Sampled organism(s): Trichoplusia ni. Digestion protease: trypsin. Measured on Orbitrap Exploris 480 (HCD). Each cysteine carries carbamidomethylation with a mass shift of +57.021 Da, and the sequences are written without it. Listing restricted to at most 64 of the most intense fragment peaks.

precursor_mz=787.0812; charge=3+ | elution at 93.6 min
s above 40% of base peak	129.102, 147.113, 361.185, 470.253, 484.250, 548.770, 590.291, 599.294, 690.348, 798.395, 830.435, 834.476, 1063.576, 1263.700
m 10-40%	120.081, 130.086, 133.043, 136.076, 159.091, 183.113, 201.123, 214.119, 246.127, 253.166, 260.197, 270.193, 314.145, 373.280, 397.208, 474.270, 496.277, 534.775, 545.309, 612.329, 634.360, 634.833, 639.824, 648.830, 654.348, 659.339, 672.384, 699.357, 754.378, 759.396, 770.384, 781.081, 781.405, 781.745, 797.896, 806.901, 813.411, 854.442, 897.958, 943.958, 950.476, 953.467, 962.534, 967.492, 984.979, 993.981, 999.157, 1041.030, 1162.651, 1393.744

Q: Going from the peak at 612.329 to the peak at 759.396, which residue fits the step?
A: Delta = 147.067; match: phenylalanine (F) (residue mass 147.068).

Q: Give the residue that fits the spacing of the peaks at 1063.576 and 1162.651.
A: Gap 99.075: valine (V), residue mass 99.068.

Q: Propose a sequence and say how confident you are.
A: IRPNMFAHETVTQSLCTLLK
Posterior probability: 0.99

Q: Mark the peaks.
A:
147.113	y1
260.197	y2
373.280	y3
634.360	y5
834.476	y7
962.534	y8
1063.576	y9
1162.651	y10
1263.700	y11
270.193	b2
612.329	b5
759.396	b6
830.435	b7
967.492	b8
484.250	b8^2+
548.770	b9^2+
599.294	b10^2+
648.830	b11^2+
699.357	b12^2+
806.901	b14^2+
993.981	b17^2+
129.102	y1-H2O
130.086	y1-NH3
253.166	b2-NH3
813.411	b7-NH3
590.291	b10-H2O^2+
639.824	b11-H2O^2+
690.348	b12-H2O^2+
754.378	b13-H2O^2+
797.896	b14-H2O^2+
854.442	b15-H2O^2+
984.979	b17-H2O^2+
781.081	precursor-H2O^3+
781.405	precursor-NH3^3+
183.113	int. TV-H2O
201.123	int. TV
120.081	Imm-F
133.043	Imm-C(cam)
781.745	precursor-NH3^3+ isotope
798.395	b14-H2O^2+ isotope

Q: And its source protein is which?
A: Integrator complex subunit 1-like (LOC113505000, A0A7E5WRS0), residues 139 to 158 (other genes whose proteins hold it: 1).

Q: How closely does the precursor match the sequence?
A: The deviation from the calculated m/z of 787.0802 is +1.3 ppm.

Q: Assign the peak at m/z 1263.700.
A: The peak at m/z 1263.700 is y11: the last 11 residues (TVTQSLCTLLK), charge 1+.